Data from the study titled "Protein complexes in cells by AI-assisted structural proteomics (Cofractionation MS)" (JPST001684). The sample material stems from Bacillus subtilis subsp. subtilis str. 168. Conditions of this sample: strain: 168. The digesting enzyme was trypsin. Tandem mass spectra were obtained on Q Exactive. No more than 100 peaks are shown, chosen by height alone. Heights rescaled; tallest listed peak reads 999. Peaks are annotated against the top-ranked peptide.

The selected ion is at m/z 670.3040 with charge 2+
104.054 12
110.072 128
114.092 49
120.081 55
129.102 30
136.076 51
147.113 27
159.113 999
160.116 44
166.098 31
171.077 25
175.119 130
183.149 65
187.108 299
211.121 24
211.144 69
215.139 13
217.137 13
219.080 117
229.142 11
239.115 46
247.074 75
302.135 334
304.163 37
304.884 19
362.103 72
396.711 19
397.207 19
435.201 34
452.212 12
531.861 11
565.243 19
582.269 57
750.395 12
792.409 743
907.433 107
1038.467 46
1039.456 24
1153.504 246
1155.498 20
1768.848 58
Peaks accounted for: y1 175.119, y2 304.163, y3 435.201, y4 582.269, y6 792.409, y6^2+ 396.711, y7 907.433, y8 1038.467, y9 1153.504, b2 187.108, b3 302.135, y4-17 565.243, a2 159.113, int. PI-28 183.149, int. PI 211.144, int. DM-28 219.080, int. DM 247.074, int. DMD 362.103, imm(M) 104.054, imm(F) 120.081, a2 13C 160.116
Interpretation: SVDMDPIFMER
ID confidence: near certain, 99%
Also possible: n/a
Modified residues: none
Chemical formula: C57H90N14O19S2
Mass error: -1.0 ppm
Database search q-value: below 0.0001
Protein match: Glutamate-1-semialdehyde 2,1-aminomutase (hemL, P30949)
Species: Bacillus subtilis
Precursor neutral mass: 1338.593 Da